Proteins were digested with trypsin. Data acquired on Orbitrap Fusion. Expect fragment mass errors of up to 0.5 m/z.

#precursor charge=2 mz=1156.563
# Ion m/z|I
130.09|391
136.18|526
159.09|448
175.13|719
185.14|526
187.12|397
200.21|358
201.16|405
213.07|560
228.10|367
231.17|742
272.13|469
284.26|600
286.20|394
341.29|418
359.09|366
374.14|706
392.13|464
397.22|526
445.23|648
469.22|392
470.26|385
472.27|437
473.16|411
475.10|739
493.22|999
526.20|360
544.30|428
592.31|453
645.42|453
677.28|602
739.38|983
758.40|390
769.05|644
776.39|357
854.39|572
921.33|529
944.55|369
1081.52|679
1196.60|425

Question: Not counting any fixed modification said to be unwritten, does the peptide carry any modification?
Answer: Nope.

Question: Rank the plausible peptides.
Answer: LATEFDVPGSVDNIDFFAGAAR, probability 99%

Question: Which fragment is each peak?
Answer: y7 (739.38), y1 (175.13), y4 (374.14), y10 (1081.52), y5 (445.23), y15^2 (769.05), b6 (677.28), y8 (854.39), b4-H2O (397.22), b2 (185.14), y6 (592.31), b5-H2O (544.30), y11 (1196.60), b3 (286.20), b7-H2O (758.40), y2-H2O (228.10), b7 (776.39)